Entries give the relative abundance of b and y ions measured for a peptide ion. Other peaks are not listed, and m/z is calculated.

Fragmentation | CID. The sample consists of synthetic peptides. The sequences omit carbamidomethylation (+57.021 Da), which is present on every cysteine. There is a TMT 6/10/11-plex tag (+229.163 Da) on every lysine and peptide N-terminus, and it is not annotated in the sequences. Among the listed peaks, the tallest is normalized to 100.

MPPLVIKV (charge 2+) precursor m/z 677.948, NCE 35
361.211 41 [b1]
449.320 4 [y6++]
458.263 3 [b2]
475.344 10 [y2]
497.847 81 [y7++]
555.316 1 [b3]
588.428 13 [y3]
619.409 18 [b7++]
668.400 6 [b4]
687.497 8 [y4]
767.469 6 [b5]
800.581 3 [y5]
880.553 3 [b6]
897.633 10 [y6]
994.686 100 [y7]

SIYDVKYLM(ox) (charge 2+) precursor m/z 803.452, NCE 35
317.202 5 [b1]
430.286 8 [b2]
442.201 2 [y3]
582.855 17 [b6++]
593.350 6 [b3]
645.354 1 [y8++]
664.387 44 [b7++]
708.377 60 [b4]
720.929 100 [b8++]
807.445 2 [b5]
898.527 28 [y5]
1013.554 5 [y6]
1164.703 4 [b6]
1176.617 8 [y7]
1289.701 3 [y8]
1327.766 2 [b7]
1440.850 1 [b8]

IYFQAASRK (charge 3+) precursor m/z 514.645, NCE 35
266.692 1 [y2++]
310.208 2 [y3++]
343.254 25 [b1]
345.727 5 [y4++]
376.276 59 [y1]
381.245 6 [y5++]
445.274 7 [y6++]
506.318 53 [b2]
518.809 6 [y7++]
532.377 2 [y2]
583.830 34 [b8++]
600.340 100 [y8++]
619.409 5 [y3]
653.386 39 [b3]
690.446 3 [y4]
761.483 4 [y5]
781.445 28 [b4]
852.482 19 [b5]
889.542 2 [y6]
923.519 8 [b6]
1010.551 3 [b7]
1036.610 2 [y7]

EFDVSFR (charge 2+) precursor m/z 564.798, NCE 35
175.119 10 [y1]
322.187 1 [y2]
359.213 7 [b1]
409.219 2 [y3]
506.281 3 [b2]
508.288 100 [y4]
621.308 96 [b3]
720.377 8 [b4]
770.383 8 [y6]
807.409 13 [b5]
954.477 21 [b6]

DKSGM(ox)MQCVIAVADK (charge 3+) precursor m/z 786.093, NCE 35
345.197 9 [b1]
376.276 47 [y1]
491.303 22 [y2]
552.818 3 [y8++]
562.340 62 [y3]
626.825 12 [b7++]
661.408 66 [y4]
702.455 3 [b2]
706.840 53 [b8++]
732.445 75 [y5]
755.885 16 [y11++]
756.375 94 [b9++]
812.917 94 [b10++]
845.529 56 [y6]
846.509 19 [b4]
848.435 100 [b11++]
897.969 59 [b12++]
933.488 25 [b13++]
944.598 16 [y7]
991.001 19 [b14++]
1006.541 16 [y14++]
1104.628 9 [y8]
1412.674 3 [b8]